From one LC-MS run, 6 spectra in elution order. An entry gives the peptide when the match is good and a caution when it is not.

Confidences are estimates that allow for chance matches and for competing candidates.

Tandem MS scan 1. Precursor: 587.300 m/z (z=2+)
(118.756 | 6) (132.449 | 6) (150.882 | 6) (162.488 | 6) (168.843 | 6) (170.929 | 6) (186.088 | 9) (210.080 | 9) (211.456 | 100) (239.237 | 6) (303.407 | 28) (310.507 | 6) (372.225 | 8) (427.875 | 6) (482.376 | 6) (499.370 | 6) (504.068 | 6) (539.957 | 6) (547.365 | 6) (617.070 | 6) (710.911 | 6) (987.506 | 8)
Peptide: GQTEEQKPQK at M+1
Chance of being right: 0.35
Observed mass: 1172.585 Da (M+1 peak)
Ions assigned:
(118.756 | 6)(none) (132.449 | 6)(none) (150.882 | 6)(none) (162.488 | 6)(none) (168.843 | 6)(none) (170.929 | 6)(none) (186.088 | 9)(b2) (210.080 | 9)(none) (211.456 | 100)(none) (239.237 | 6)(none) (303.407 | 28)(none) (310.507 | 6)(none) (372.225 | 8)(y3) (427.875 | 6)(none) (482.376 | 6)(none) (499.370 | 6)(none) (504.068 | 6)(none) (539.957 | 6)(none) (547.365 | 6)(none) (617.070 | 6)(none) (710.911 | 6)(none) (987.506 | 8)(y8)

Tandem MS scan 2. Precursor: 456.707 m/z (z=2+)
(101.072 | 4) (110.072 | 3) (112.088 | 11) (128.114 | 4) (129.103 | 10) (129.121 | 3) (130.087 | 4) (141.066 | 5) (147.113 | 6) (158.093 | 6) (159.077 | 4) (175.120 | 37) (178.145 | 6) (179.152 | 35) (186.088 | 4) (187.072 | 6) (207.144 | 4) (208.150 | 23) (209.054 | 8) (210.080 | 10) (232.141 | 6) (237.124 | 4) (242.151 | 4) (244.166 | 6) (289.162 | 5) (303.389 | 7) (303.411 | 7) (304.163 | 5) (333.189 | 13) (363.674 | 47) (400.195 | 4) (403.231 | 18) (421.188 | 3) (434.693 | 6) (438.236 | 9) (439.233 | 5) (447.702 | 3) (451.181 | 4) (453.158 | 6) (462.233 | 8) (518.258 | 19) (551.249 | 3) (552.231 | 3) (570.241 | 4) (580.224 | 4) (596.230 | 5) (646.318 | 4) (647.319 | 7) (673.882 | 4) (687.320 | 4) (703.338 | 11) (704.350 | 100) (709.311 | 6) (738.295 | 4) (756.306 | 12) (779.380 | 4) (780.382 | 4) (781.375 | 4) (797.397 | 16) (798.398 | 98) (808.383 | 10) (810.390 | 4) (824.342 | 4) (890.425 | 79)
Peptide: ADLEETGR with a sodium ion in place of a proton (+21.982 Da) (unlocalised)
Chance of being right: 0.90
Protein: ATP synthase subunit alpha, mitochondrial (blw, P35381)
Observed mass: 911.399 Da
Ions assigned:
(101.072 | 4)(none) (110.072 | 3)(none) (112.088 | 11)(imm(R-NH3)) (128.114 | 4)(none) (129.103 | 10)(none) (129.121 | 3)(none) (130.087 | 4)(none) (141.066 | 5)(none) (147.113 | 6)(none) (158.093 | 6)(y1-NH3) (159.077 | 4)(none) (175.120 | 37)(y1) (178.145 | 6)(none) (179.152 | 35)(none) (186.088 | 4)(none) (187.072 | 6)(none) (207.144 | 4)(none) (208.150 | 23)(none) (209.054 | 8)(b2) (210.080 | 10)(none) (232.141 | 6)(y2) (237.124 | 4)(none) (242.151 | 4)(none) (244.166 | 6)(none) (289.162 | 5)(none) (303.389 | 7)(none) (303.411 | 7)(none) (304.163 | 5)(none) (333.189 | 13)(y3) (363.674 | 47)(none) (400.195 | 4)(none) (403.231 | 18)(none) (421.188 | 3)(y7²⁺) (434.693 | 6)(none) (438.236 | 9)(none) (439.233 | 5)(none) (447.702 | 3)(precursor-H2O²⁺) (451.181 | 4)(b4) (453.158 | 6)(none) (462.233 | 8)(y4) (518.258 | 19)(none) (551.249 | 3)(none) (552.231 | 3)(a5) (570.241 | 4)(none) (580.224 | 4)(b5) (596.230 | 5)(none) (646.318 | 4)(none) (647.319 | 7)(none) (673.882 | 4)(none) (687.320 | 4)(none) (703.338 | 11)(none) (704.350 | 100)(none) (709.311 | 6)(none) (738.295 | 4)(b7) (756.306 | 12)(none) (779.380 | 4)(none) (780.382 | 4)(none) (781.375 | 4)(none) (797.397 | 16)(none) (798.398 | 98)(none) (808.383 | 10)(none) (810.390 | 4)(none) (824.342 | 4)(y7-NH3) (890.425 | 79)(none)

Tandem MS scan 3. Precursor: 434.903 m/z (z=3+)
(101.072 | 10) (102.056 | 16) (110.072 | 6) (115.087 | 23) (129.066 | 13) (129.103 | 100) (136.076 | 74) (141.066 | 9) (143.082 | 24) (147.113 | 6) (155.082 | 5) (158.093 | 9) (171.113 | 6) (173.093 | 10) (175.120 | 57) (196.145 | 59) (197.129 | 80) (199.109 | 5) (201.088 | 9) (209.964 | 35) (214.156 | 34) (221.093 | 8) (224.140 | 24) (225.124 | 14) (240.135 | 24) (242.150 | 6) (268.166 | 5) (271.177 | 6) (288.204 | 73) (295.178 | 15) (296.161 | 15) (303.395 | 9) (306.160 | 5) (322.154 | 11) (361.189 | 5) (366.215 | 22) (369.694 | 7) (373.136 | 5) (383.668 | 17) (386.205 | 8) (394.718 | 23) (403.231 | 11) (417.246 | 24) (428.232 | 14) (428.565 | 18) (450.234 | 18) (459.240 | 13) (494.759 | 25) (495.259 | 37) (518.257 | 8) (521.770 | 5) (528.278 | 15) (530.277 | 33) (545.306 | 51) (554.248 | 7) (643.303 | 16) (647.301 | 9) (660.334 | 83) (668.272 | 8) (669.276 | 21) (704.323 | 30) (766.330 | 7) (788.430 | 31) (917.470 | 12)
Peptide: QLAAEKDQEIR at M+2
Chance of being right: 0.99
Elemental formula: C54H93N17O20
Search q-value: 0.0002
Protein: Electron transfer flavoprotein-ubiquinone oxidoreductase (Etf-QO, Q7JWF1)
Observed mass: 1301.687 Da (M+2 peak)
Ions assigned:
(101.072 | 10)(a1) (102.056 | 16)(imm(E)) (110.072 | 6)(none) (115.087 | 23)(int AA-CO) (129.066 | 13)(none) (129.103 | 100)(none) (136.076 | 74)(none) (141.066 | 9)(none) (143.082 | 24)(int AA) (147.113 | 6)(none) (155.082 | 5)(none) (158.093 | 9)(y1-NH3) (171.113 | 6)(none) (173.093 | 10)(int AE-CO) (175.120 | 57)(y1) (196.145 | 59)(none) (197.129 | 80)(none) (199.109 | 5)(none) (201.088 | 9)(int AE) (209.964 | 35)(none) (214.156 | 34)(a2) (221.093 | 8)(none) (224.140 | 24)(b2-H2O) (225.124 | 14)(b2-NH3) (240.135 | 24)(none) (242.150 | 6)(b2) (268.166 | 5)(none) (271.177 | 6)(y2-NH3) (288.204 | 73)(y2) (295.178 | 15)(b3-H2O) (296.161 | 15)(b3-NH3) (303.395 | 9)(none) (306.160 | 5)(none) (322.154 | 11)(y5-NH3²⁺) (361.189 | 5)(none) (366.215 | 22)(b4-H2O) (369.694 | 7)(b7-H2O²⁺) (373.136 | 5)(int DQE) (383.668 | 17)(none) (386.205 | 8)(y6-NH3²⁺) (394.718 | 23)(y6²⁺) (403.231 | 11)(none) (417.246 | 24)(y3) (428.232 | 14)(precursor-H2O³⁺) (428.565 | 18)(precursor-H2O³⁺ iso1) (450.234 | 18)(y7-H2O²⁺) (459.240 | 13)(y7²⁺) (494.759 | 25)(y8²⁺) (495.259 | 37)(b5-H2O) (518.257 | 8)(none) (521.770 | 5)(none) (528.278 | 15)(y4-NH3) (530.277 | 33)(y9²⁺) (545.306 | 51)(y4) (554.248 | 7)(none) (643.303 | 16)(y5-NH3) (647.301 | 9)(none) (660.334 | 83)(y5) (668.272 | 8)(none) (669.276 | 21)(none) (704.323 | 30)(none) (766.330 | 7)(none) (788.430 | 31)(y6) (917.470 | 12)(y7)

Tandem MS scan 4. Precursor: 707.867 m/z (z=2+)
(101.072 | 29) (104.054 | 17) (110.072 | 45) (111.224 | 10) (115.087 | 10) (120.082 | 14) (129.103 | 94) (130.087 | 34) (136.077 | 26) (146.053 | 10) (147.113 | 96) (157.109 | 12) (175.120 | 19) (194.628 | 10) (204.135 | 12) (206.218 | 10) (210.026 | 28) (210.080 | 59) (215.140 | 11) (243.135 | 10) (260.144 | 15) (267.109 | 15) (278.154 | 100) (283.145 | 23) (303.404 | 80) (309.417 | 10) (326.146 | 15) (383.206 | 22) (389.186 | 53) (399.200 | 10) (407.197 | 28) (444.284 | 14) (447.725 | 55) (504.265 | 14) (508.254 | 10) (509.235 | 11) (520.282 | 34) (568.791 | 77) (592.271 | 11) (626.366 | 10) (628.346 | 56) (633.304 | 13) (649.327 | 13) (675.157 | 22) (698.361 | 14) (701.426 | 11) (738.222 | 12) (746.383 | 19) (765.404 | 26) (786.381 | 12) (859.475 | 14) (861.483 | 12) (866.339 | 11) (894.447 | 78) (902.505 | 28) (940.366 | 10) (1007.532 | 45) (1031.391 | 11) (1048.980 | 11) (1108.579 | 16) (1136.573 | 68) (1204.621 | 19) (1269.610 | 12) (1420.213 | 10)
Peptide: RQTIEHEIEMK at M+1
Chance of being right: 0.99
Elemental formula: C59H100N18O20S
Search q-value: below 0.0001
Protein: ATPase family AAA domain-containing protein 3A homolog (bor, Q9VEX6)
Observed mass: 1413.719 Da (M+1 peak)
Ions assigned:
(101.072 | 29)(imm(Q)) (104.054 | 17)(imm(M)) (110.072 | 45)(imm(H)) (111.224 | 10)(none) (115.087 | 10)(none) (120.082 | 14)(none) (129.103 | 94)(y1-H2O) (130.087 | 34)(y1-NH3) (136.077 | 26)(none) (146.053 | 10)(none) (147.113 | 96)(y1) (157.109 | 12)(none) (175.120 | 19)(none) (194.628 | 10)(none) (204.135 | 12)(none) (206.218 | 10)(none) (210.026 | 28)(none) (210.080 | 59)(none) (215.140 | 11)(int TI) (243.135 | 10)(int IE) (260.144 | 15)(y2-H2O) (267.109 | 15)(int EH) (278.154 | 100)(y2) (283.145 | 23)(none) (303.404 | 80)(none) (309.417 | 10)(none) (326.146 | 15)(none) (383.206 | 22)(b6²⁺) (389.186 | 53)(y3-H2O) (399.200 | 10)(none) (407.197 | 28)(y3) (444.284 | 14)(none) (447.725 | 55)(b7²⁺) (504.265 | 14)(b8²⁺) (508.254 | 10)(none) (509.235 | 11)(int IEHE) (520.282 | 34)(y4) (568.791 | 77)(b9²⁺) (592.271 | 11)(none) (626.366 | 10)(none) (628.346 | 56)(b5) (633.304 | 13)(none) (649.327 | 13)(y5) (675.157 | 22)(none) (698.361 | 14)(precursor-H2O²⁺) (701.426 | 11)(none) (738.222 | 12)(none) (746.383 | 19)(none) (765.404 | 26)(b6) (786.381 | 12)(y6) (859.475 | 14)(none) (861.483 | 12)(none) (866.339 | 11)(none) (894.447 | 78)(b7) (902.505 | 28)(none) (940.366 | 10)(none) (1007.532 | 45)(b8) (1031.391 | 11)(none) (1048.980 | 11)(none) (1108.579 | 16)(a9) (1136.573 | 68)(b9) (1204.621 | 19)(none) (1269.610 | 12)(none) (1420.213 | 10)(none)

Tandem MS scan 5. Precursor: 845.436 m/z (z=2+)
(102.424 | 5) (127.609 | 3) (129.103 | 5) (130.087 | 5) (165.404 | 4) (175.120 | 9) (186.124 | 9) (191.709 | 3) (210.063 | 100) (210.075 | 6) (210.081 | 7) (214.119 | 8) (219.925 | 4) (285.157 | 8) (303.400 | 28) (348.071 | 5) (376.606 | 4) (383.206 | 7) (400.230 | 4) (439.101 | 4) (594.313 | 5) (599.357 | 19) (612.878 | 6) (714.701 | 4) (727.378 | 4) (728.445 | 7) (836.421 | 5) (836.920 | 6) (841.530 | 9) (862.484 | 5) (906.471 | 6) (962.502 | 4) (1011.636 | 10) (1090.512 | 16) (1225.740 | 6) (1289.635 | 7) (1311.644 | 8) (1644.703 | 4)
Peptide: RILTDYGFEGHPQR at M+1
Chance of being right: 0.85
Elemental formula: C75H113N23O22
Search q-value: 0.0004
Protein: NADH dehydrogenase [ubiquinone] iron-sulfur protein 3, mitochondrial (ND-30, Q9VZU4)
Observed mass: 1688.857 Da (M+1 peak)
Ions assigned:
(102.424 | 5)(none) (127.609 | 3)(none) (129.103 | 5)(none) (130.087 | 5)(none) (165.404 | 4)(none) (175.120 | 9)(y1) (186.124 | 9)(none) (191.709 | 3)(none) (210.063 | 100)(none) (210.075 | 6)(none) (210.081 | 7)(none) (214.119 | 8)(none) (219.925 | 4)(none) (285.157 | 8)(none) (303.400 | 28)(none) (348.071 | 5)(none) (376.606 | 4)(none) (383.206 | 7)(y3-NH3) (400.230 | 4)(y3) (439.101 | 4)(none) (594.313 | 5)(y5) (599.357 | 19)(b5) (612.878 | 6)(none) (714.701 | 4)(none) (727.378 | 4)(none) (728.445 | 7)(none) (836.421 | 5)(precursor-NH3²⁺) (836.920 | 6)(precursor-NH3²⁺ iso1) (841.530 | 9)(none) (862.484 | 5)(none) (906.471 | 6)(none) (962.502 | 4)(none) (1011.636 | 10)(none) (1090.512 | 16)(y9) (1225.740 | 6)(none) (1289.635 | 7)(b11) (1311.644 | 8)(none) (1644.703 | 4)(none)

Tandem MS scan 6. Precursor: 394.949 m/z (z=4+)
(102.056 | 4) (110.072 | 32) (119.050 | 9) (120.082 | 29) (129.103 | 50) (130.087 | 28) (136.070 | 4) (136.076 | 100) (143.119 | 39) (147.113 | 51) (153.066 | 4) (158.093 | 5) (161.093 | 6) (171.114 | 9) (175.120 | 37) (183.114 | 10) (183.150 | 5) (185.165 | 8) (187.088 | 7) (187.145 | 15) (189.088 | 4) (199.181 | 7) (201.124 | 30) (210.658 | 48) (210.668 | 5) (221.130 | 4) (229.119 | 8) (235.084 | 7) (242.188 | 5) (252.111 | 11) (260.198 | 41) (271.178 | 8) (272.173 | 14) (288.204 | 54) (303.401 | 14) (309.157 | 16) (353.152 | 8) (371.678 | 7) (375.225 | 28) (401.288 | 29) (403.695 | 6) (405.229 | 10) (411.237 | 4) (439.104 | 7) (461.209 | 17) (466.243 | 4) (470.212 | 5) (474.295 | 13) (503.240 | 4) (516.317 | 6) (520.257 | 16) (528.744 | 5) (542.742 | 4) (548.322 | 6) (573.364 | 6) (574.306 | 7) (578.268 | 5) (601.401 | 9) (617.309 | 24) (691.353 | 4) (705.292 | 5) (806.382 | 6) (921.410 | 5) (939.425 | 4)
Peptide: EGSKHGIDDYVDIK at M+1
Chance of being right: 0.90
Elemental formula: C68H106N18O25
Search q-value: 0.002
Protein: Succinate-semialdehyde dehydrogenase (Ssadh, Q9VBP6)
Observed mass: 1575.767 Da (M+1 peak)
Ions assigned:
(102.056 | 4)(a1) (110.072 | 32)(imm(H)) (119.050 | 9)(none) (120.082 | 29)(none) (129.103 | 50)(y1-H2O) (130.087 | 28)(y1-NH3) (136.070 | 4)(none) (136.076 | 100)(imm(Y)) (143.119 | 39)(none) (147.113 | 51)(y1) (153.066 | 4)(none) (158.093 | 5)(none) (161.093 | 6)(none) (171.114 | 9)(none) (175.120 | 37)(none) (183.114 | 10)(none) (183.150 | 5)(none) (185.165 | 8)(none) (187.088 | 7)(none) (187.145 | 15)(none) (189.088 | 4)(none) (199.181 | 7)(none) (201.124 | 30)(none) (210.658 | 48)(none) (210.668 | 5)(none) (221.130 | 4)(none) (229.119 | 8)(none) (235.084 | 7)(none) (242.188 | 5)(y2-H2O) (252.111 | 11)(none) (260.198 | 41)(y2) (271.178 | 8)(none) (272.173 | 14)(none) (288.204 | 54)(none) (303.401 | 14)(none) (309.157 | 16)(none) (353.152 | 8)(none) (371.678 | 7)(none) (375.225 | 28)(y3) (401.288 | 29)(none) (403.695 | 6)(b8-H2O²⁺) (405.229 | 10)(none) (411.237 | 4)(none) (439.104 | 7)(none) (461.209 | 17)(b9-H2O²⁺) (466.243 | 4)(none) (470.212 | 5)(b9²⁺) (474.295 | 13)(y4) (503.240 | 4)(none) (516.317 | 6)(none) (520.257 | 16)(none) (528.744 | 5)(none) (542.742 | 4)(b10-H2O²⁺) (548.322 | 6)(none) (573.364 | 6)(none) (574.306 | 7)(none) (578.268 | 5)(b6-H2O) (601.401 | 9)(none) (617.309 | 24)(none) (691.353 | 4)(b7-H2O) (705.292 | 5)(none) (806.382 | 6)(b8-H2O) (921.410 | 5)(b9-H2O) (939.425 | 4)(b9)

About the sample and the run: Taxon: Drosophila melanogaster. Protease: trypsin. Fragmentation mode: HCD.